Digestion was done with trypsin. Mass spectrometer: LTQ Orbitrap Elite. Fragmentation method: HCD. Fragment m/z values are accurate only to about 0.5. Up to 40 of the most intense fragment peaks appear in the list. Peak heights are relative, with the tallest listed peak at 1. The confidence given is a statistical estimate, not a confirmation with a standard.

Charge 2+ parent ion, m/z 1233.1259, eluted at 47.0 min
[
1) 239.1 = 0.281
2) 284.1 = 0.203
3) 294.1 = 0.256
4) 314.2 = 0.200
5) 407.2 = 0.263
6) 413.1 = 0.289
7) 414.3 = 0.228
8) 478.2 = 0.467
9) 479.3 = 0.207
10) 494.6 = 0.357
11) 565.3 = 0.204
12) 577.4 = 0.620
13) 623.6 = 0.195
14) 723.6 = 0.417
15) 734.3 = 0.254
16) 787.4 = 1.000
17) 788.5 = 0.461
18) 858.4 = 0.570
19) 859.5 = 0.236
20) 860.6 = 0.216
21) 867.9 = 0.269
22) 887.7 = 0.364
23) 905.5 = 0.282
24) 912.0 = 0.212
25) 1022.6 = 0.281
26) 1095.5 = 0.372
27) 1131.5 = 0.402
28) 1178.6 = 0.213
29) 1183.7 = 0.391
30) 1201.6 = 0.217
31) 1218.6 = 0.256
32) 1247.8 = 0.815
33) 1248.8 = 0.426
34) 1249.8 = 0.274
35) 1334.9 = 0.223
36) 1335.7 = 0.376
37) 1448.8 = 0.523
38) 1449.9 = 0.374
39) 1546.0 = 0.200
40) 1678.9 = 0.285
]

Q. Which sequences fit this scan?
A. VALESTSTDINSPEYAPIVALM(ox)K 99%

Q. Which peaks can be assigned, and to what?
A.
b(3)	284.1
y(2)	294.1
y(3)	407.2
b(4)	413.1
y(4)	478.2
y(5)	577.4
y(7)	787.4
y(7)+i	788.5
y(8)	858.4
y(8)+i	859.5
b(11)	1131.5
y(22)^2	1183.7
b(12)-NH3	1201.6
b(12)	1218.6
y(11)	1247.8
y(11)+i	1248.8
y(12)	1334.9
y(13)	1448.8
y(13)+i	1449.9
b(16)	1678.9